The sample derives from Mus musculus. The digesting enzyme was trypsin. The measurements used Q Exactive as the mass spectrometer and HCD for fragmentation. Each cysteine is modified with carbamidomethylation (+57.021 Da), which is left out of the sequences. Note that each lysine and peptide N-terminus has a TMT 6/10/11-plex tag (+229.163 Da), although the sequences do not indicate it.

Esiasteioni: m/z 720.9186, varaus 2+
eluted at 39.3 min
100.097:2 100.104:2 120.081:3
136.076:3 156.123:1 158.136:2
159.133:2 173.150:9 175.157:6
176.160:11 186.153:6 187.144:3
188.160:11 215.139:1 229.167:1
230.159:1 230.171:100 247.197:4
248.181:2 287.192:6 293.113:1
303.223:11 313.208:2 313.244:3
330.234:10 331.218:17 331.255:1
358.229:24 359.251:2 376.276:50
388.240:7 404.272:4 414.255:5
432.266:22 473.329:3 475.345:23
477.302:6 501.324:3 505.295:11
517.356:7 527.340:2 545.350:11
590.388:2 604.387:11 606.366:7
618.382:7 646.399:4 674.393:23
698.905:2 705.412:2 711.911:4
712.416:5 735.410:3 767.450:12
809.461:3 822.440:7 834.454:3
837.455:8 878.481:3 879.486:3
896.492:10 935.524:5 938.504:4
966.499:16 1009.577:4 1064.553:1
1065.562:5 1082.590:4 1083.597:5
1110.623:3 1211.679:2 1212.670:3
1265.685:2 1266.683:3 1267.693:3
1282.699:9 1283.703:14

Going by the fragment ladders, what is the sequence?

The precursor appears at m/z 720.9186 with charge 2+; its neutral mass is 1439.823 Da.

Reading from the C-terminal end, the y series starts at water plus a proton (19.018):
y1 376.276: +357.258 = K(+229.16)
y2 475.345: +99.069 = V
y3 604.387: +129.042 = E
y4 767.450: +163.063 = Y
y5 896.492: +129.042 = E
y6 1009.577: +113.085 = L/I
y7 1110.623: +101.046 = T
Taking the last y ion from MH+ leaves 330.21 = T with the terminal +229.16

b ions: N-terminus first, starting mass one proton (1.007):
b1 331.218: +330.211 = T with the terminal +229.16
b2 432.266: +101.048 = T
b3 545.350: +113.084 = L/I
b4 674.393: +129.043 = E
b5 837.455: +163.062 = Y
b6 966.499: +129.044 = E
b7 1065.562: +99.063 = V
The whole peptide (MH+ - H2O) lies 357.26 above the last b ion, matching K(+229.16)

matched_peptide = TTIEYEVK; calculated_mass = 1439.828 Da. Note that the steps do not separate L from I.

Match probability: 90%
Peak identities: {"y1+": 376.276, "y2+": 475.345, "y3+": 604.387, "y4+": 767.450, "y5+": 896.492, "y6+": 1009.577, "y6++": 505.295, "y7+": 1110.623, "b1+": 331.218, "b2+": 432.266, "b3+": 545.350, "b4+": 674.393, "b5+": 837.455, "b6+": 966.499, "b7+": 1065.562, "y1-NH3+": 359.251, "y5-H2O+": 878.481, "b2-H2O+": 414.255, "b3-H2O+": 527.340, "a1+": 303.223, "a2+": 404.272, "a3+": 517.356, "a4+": 646.399, "a5+": 809.461, "a6+": 938.504, "prec-H2O++": 711.911, "TI-CO internal": 187.144, "TI internal": 215.139, "EY internal": 293.113, "immonium Y": 136.076, "cleaved tag": 230.171, "prec-H2O++ M+1": 712.416}